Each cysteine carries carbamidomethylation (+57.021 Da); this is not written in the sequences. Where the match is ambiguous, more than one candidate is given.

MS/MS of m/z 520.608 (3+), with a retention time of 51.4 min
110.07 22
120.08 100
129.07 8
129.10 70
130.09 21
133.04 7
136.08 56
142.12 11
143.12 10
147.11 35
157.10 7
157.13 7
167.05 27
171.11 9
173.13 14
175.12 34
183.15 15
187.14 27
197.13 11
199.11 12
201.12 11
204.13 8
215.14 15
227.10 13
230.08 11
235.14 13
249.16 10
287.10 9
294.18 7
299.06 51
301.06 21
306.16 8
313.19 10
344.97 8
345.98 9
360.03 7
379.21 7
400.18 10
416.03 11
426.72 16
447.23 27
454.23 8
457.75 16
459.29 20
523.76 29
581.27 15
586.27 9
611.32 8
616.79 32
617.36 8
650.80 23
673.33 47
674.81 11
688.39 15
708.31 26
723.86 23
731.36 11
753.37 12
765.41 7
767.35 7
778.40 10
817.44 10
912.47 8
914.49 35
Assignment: VGDNLFPEASAPSKK, 99%
Share of listed intensity explained: 31%
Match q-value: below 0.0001
Protein: Adenosine deaminase RNA specific (adar, A0A671WCS5)
Species: Sparus aurata
Residues the ladder does not order: V1-G2, D3-F6, S10-A11, P12-K14
Peak labels: F immonium at 120.08 | a2 at 129.10 | y1-NH3 at 130.09 | y1 at 147.11 | b2 at 157.10 | internal-GDN at 287.10 | internal-PSK at 313.19 | internal-GDNL at 400.18 | y9++ at 457.75 | y4 at 459.29 | y6 at 617.36 | y7 at 688.39 | y8 at 817.44 | y9 at 914.49

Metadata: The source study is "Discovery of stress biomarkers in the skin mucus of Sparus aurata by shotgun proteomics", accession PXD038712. Sample source (organism): Sparus aurata. The sample: material: skin mucus; treatment: hypoxia. Digestion: trypsin. Instrument for these spectra: Q Exactive.